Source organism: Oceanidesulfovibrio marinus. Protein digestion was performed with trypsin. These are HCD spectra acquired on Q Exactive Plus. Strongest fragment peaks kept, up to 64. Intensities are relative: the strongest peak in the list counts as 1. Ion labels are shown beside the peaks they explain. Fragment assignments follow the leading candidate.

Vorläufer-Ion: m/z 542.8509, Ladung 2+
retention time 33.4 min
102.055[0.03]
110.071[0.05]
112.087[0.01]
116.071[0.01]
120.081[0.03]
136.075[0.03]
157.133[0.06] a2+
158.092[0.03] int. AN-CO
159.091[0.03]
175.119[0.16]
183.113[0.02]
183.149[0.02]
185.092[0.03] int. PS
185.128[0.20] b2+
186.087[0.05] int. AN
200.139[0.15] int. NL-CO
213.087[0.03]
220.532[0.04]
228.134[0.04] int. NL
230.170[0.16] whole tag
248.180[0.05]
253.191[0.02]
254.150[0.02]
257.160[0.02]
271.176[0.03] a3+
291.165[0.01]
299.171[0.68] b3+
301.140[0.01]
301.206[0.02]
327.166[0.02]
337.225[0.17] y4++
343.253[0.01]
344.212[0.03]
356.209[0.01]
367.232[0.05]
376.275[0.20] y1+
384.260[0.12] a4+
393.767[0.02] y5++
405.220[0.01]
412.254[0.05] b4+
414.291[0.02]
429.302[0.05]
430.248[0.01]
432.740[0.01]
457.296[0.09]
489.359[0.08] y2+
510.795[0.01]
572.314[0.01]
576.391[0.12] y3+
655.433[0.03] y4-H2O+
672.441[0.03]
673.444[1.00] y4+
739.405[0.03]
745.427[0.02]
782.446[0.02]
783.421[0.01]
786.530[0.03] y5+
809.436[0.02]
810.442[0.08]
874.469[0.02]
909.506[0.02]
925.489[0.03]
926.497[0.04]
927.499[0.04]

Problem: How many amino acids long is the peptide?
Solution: A total of 8 residues.

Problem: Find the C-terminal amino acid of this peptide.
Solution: The residue is lysine (K).

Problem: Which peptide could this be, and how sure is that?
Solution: LANLPSLK[+229.1629], very strong, 99%